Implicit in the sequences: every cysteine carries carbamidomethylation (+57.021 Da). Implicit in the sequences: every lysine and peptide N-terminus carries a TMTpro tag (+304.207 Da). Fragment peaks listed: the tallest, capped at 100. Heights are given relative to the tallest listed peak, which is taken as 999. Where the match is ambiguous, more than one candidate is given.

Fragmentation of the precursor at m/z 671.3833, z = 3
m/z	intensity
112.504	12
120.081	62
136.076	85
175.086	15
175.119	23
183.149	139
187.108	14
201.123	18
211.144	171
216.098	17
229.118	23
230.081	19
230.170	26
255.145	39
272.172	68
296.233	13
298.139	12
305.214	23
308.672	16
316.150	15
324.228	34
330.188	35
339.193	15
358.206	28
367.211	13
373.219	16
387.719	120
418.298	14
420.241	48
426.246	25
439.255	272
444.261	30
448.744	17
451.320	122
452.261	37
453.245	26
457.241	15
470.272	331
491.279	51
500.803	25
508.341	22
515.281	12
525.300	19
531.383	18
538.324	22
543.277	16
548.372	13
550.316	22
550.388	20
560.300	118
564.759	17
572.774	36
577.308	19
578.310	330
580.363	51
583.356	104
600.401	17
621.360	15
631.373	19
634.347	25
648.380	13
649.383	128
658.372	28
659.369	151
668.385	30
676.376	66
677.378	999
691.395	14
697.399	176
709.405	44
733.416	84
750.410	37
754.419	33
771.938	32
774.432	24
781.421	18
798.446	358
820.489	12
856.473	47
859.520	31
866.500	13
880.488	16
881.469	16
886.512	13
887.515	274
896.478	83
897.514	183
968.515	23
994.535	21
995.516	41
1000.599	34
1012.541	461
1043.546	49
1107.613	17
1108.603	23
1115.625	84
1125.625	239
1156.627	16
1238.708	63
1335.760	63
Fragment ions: y1 at 175.119; int(PL-CO) at 183.149; int(SV) at 187.108; int(VT) at 201.123; int(PL) at 211.144; int(TN) at 216.098; int(ID) at 229.118; y2-NH3 at 255.145; y2 at 272.172; int(DVT-H2O) at 298.139; intact tag at 305.214; int(DVT) at 316.150; int(PLI) at 324.228; y3 at 373.219; b1 at 420.241; int(PLID) at 439.255; y4-H2O at 452.261; y4-NH3 at 453.245; y4 at 470.272; b2 at 491.279; int(PLIDV) at 538.324; a3 at 550.316; b3-H2O at 560.300; b3 at 578.310; y5 at 583.356; a4 at 649.383; b4-H2O at 659.369; y12 2+ at 668.385; b4 at 677.378; y6 at 697.399; y13-NH3 2+ at 709.405; b5 at 774.432; y7-NH3 at 781.421; y7 at 798.446; a6 at 859.520; y8-NH3 at 880.488; b6 at 887.515; y8 at 897.514; y9-H2O at 994.535; y9-NH3 at 995.516; b7 at 1000.599; y9 at 1012.541; y10-H2O at 1107.613; y10-NH3 at 1108.603; b8 at 1115.625; y10 at 1125.625; y11 at 1238.708; y12 at 1335.760
Hits: {"DASVPLIDVTNLPTPR": "99%"}
Mods: only the fixed ones | Calculated mass: 2011.1274 Da | Precursor mass error: +0.3 ppm | Backbone bonds with an ion: 15 of 15 | Taxon: Homo sapiens | Measured neutral mass: 2011.128 Da | Order not fixed by the main ion series: none

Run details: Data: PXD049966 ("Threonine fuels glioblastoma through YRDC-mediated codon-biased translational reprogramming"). The sample derives from Homo sapiens. Experimental condition: strain: GSC456; material: glioblastoma stem cells; health: glioblastoma; fraction: 04. The proteins had been digested by trypsin. Instrument: Orbitrap Fusion Lumos; fragmentation: HCD.